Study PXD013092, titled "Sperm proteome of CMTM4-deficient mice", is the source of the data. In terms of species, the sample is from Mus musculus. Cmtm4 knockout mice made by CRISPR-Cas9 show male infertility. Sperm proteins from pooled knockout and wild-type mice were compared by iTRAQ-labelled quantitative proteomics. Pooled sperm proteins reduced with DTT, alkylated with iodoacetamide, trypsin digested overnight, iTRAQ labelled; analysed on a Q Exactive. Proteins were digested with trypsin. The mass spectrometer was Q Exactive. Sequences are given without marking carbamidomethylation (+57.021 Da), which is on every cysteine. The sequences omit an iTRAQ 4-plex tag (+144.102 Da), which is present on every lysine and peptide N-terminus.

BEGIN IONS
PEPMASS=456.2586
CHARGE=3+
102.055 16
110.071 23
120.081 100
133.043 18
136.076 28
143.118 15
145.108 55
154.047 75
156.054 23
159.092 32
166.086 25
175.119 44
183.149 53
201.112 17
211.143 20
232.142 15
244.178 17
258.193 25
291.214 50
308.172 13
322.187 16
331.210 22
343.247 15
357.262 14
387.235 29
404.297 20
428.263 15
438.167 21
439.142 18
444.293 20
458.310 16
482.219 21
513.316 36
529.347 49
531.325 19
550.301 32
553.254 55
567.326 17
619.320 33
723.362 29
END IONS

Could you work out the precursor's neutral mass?
1365.754 Da, where the mass equals 3 times (m/z − 1.00728).

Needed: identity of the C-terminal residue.
R, arginine.

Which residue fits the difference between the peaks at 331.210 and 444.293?
The residue mass of leucine or isoleucine (L/I) is 113.084, which matches the gap of 113.083.

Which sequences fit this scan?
{"SVLSLGLACFR": "99%"}

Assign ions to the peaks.
| m/z | ion |
|---|---|
| 175.119 | y1 |
| 322.187 | y2 |
| 482.219 | y3 |
| 553.254 | y4 |
| 723.362 | y6 |
| 232.142 | b1 |
| 331.210 | b2 |
| 444.293 | b3 |
| 531.325 | b4 |
| 513.316 | b4-H2O |
| 120.081 | F immonium |
| 133.043 | C(cam) immonium |
| 145.108 | intact tag |

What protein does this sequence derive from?
Target of EGR1 protein 1 (Toe1, Q9D2E2), residues 96 to 106.